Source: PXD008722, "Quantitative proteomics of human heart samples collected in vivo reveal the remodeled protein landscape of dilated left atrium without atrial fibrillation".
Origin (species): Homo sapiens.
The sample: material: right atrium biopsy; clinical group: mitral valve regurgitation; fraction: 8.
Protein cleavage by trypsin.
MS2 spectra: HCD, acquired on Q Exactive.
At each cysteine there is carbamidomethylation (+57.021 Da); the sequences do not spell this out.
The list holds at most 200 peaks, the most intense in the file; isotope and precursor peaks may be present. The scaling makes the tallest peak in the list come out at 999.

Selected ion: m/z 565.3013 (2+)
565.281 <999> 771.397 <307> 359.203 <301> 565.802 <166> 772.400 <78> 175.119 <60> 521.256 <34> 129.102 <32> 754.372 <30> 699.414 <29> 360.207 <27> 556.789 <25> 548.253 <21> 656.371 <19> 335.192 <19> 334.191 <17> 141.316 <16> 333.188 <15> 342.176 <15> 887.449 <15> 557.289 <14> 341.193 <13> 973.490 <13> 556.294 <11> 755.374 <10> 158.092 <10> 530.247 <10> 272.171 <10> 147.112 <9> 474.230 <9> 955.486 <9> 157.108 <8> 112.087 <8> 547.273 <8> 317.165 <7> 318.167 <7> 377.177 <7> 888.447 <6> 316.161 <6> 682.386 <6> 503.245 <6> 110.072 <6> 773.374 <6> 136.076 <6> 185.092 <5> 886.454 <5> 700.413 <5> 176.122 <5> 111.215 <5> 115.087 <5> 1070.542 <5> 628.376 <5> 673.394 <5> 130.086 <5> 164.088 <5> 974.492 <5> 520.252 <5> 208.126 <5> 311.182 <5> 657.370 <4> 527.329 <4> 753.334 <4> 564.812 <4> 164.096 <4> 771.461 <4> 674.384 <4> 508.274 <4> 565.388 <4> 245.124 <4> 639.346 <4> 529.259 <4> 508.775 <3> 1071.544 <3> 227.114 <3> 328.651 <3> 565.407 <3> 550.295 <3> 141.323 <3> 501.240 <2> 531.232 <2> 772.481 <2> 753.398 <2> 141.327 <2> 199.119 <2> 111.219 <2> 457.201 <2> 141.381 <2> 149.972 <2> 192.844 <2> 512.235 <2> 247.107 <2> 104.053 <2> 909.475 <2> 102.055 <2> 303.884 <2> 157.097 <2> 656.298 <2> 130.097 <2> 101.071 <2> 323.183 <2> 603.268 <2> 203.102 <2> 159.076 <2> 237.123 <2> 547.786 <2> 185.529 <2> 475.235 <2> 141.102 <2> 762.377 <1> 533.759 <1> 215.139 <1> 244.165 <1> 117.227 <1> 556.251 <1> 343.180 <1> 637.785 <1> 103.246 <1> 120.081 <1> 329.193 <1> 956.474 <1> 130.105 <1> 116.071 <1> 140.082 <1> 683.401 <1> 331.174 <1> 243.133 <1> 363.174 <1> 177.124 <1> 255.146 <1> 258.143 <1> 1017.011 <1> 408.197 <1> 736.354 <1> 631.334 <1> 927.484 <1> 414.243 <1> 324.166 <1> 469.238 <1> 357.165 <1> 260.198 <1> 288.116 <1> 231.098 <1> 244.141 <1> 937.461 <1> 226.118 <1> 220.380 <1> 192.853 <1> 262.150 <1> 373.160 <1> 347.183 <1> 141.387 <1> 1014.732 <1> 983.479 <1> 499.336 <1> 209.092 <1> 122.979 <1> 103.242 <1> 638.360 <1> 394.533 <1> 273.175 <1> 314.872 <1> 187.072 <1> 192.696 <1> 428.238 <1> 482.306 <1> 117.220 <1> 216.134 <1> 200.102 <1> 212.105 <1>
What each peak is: y1 +R 175.12 | y2 +S 262.15 | y3 +P 359.20 | y4 +D 474.23 | y5 +E 603.27 | y7 +GL 773.37 | y8 +L 886.45 | y9 +S 973.49 | b2 +RS 244.14 | b4 +LG 414.24 | b5 +L 527.33 | b6 +E 656.37 | b7 +D 771.40 | b9 +PS 955.49 | y1-H2O 157.11 | y1-NH3 158.09 | y2-NH3 245.12 | y3-H2O 341.19 | y3-NH3 342.18 | y4-NH3 457.20 | y9-NH3 956.47 | b2-NH3 227.11 | b6-H2O 638.36 | b6-NH3 639.35 | b7-NH3 754.37 | b9-H2O++ 469.24 | a5 499.34 | a6 628.38 | a9 927.48 | p-H2O++ 556.29 | p-NH3++ 556.79 | internal PS-CO 157.10 | internal PS 185.09 | internal LE-CO 215.14 | internal LE 243.13 | internal SLG 258.14 | E immonium 102.06 | R-NH3 immonium 112.09 | y1 iso1 176.12 | y1 iso2 177.12 | y3-NH3 iso1 343.18 | y3 iso1 360.21 | y4 iso1 475.24 | p-NH3++ iso1 557.29 | b6 iso1 657.37 | b7-NH3 iso1 755.37 | b7 iso1 772.40 | y9 iso1 974.49
Proposed sequence: RSLGLEDPSR - 99%
Elemental formula: C46H80N16O17
Monoisotopic mass: 1128.5887 Da
Mass error: -0.6 ppm
Intensity explained: 39%
Bonds covered: 9 of 9
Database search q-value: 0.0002
Source protein: DDB1- and CUL4-associated factor 6 (DCAF6, Q58WW2)
Residues: 17-26
Observed mass: 1128.588 Da
Stretches of unproven order: none